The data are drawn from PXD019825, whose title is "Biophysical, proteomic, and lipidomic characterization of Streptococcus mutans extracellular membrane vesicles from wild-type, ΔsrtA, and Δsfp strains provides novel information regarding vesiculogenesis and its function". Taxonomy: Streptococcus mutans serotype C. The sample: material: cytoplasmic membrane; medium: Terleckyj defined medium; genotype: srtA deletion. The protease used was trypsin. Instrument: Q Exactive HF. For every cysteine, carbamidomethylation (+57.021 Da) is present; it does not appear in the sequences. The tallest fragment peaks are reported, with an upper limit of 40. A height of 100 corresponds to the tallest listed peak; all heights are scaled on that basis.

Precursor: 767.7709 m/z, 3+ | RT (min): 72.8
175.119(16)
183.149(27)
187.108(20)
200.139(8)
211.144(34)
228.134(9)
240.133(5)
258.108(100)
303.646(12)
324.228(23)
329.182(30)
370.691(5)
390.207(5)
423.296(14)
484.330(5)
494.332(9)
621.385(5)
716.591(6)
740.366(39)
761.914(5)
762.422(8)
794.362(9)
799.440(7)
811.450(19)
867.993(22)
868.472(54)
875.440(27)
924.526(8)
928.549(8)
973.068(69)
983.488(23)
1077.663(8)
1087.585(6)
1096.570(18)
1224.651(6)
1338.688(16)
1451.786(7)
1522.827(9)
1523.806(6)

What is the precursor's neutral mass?
The neutral mass is 2300.291 Da, from (m/z − 1.00728) × 3.

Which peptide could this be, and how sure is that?
AADVPIIVAINKIDKPGANPER, confident, 99%

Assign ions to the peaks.
175.119 y1+ | 183.149 internal PI-CO | 200.139 internal IN-CO | 211.144 internal PI | 228.134 internal IN | 258.108 b3+ | 324.228 internal PII | 370.691 y7++ | 423.296 internal VPII | 494.332 internal PIIVA | 740.366 y7+ | 761.914 y14++ | 811.450 y15++ | 867.993 y16++ | 868.472 y8+ | 924.526 y17++ | 973.068 y18++ | 983.488 y9+ | 1096.570 y10+ | 1224.651 y11+ | 1338.688 y12+ | 1451.786 y13+ | 1522.827 y14+

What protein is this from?
Translation initiation factor IF-2 (infB, Q8DVP9), residues 517 to 538.

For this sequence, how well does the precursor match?
We calculate m/z 767.7690, so the error is +2.4 ppm.